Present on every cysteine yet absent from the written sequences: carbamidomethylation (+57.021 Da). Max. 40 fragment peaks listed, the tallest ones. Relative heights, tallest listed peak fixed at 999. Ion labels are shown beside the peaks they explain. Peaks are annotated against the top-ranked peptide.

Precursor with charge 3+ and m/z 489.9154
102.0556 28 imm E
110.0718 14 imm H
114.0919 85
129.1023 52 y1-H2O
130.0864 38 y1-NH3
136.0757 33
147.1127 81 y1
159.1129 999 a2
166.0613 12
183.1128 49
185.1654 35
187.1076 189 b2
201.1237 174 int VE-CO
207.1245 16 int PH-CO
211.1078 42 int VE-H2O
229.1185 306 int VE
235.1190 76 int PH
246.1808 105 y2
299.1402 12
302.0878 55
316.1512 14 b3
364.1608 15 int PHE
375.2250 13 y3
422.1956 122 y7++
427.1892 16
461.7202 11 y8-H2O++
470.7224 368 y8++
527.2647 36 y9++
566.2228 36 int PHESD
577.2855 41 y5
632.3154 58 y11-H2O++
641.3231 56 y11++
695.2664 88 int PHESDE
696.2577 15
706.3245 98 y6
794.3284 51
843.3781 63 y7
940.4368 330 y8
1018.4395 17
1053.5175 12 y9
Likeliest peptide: SVEVIPHESDEVK [99%]
Theoretical neutral mass: 1466.7253 Da; Precursor mass error: -0.6 ppm; Share of listed intensity explained: 90%; Backbone bonds with an ion: 10 of 12; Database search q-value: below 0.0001; Source protein: DnaJ heat shock amino-terminal domain protein (MFH8.9, Q9FGM2); Taxon: Arabidopsis thaliana; Neutral mass: 1466.724 Da; Order not shown by the fragments: S1-V2, S9-D10

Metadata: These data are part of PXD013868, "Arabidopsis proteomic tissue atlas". organism=Arabidopsis thaliana. Proteins were proteolysed with trypsin. Fragmentation was carried out by HCD, with Q Exactive HF as the instrument.